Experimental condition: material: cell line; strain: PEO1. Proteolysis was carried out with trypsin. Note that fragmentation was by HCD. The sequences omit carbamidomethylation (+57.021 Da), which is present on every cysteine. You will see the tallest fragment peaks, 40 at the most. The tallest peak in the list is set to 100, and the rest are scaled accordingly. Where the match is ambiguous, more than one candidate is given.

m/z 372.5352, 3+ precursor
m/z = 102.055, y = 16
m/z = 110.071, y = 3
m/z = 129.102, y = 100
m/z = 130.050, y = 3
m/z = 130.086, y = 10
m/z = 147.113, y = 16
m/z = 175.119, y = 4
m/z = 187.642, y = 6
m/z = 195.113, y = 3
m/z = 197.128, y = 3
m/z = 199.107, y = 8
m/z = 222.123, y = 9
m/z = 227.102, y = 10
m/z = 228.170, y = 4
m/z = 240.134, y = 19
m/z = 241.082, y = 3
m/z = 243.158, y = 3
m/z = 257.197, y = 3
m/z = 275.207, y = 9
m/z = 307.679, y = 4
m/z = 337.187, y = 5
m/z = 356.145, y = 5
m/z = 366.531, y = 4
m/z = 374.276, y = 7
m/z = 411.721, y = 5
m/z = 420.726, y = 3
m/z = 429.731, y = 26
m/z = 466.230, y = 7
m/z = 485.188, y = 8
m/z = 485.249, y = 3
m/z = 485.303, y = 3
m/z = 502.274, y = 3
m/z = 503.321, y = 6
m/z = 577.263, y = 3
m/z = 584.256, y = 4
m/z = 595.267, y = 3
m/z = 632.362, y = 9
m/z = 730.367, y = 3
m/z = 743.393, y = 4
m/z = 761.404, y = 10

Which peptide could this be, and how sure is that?
EKPEEEVKK
Reliability: confident

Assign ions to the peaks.
ion	m/z
y(1) +K	147.11
y(2) +K	275.21
y(3) +V	374.28
y(3)++	187.64
y(4) +E	503.32
y(5) +E	632.36
y(6) +E	761.40
y(7)++ +P	429.73
b(8)++	485.25
y(1)-H2O	129.10
y(1)-NH3	130.09
y(2)-H2O	257.20
y(4)-H2O	485.30
y(4)-H2O++	243.16
y(5)-H2O++	307.68
y(6)-H2O	743.39
y(7)-H2O++	420.73
b(2)-H2O	240.13
b(3)-H2O	337.19
b(4)-H2O	466.23
b(5)-H2O	595.27
a(1)	102.06
p-H2O+++	366.53
internal PE-CO	199.11
internal PE	227.10
internal VK	228.17
internal PEE	356.15
internal PEEE	485.19
internal PEEEV	584.26

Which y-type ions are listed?
y1, y2, y3, y4, y5, y6 and y7.

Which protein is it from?
Spliceosome-associated protein CWC27 homolog (CWC27, Q6UX04), residues 185 to 193.

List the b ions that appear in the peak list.
b8.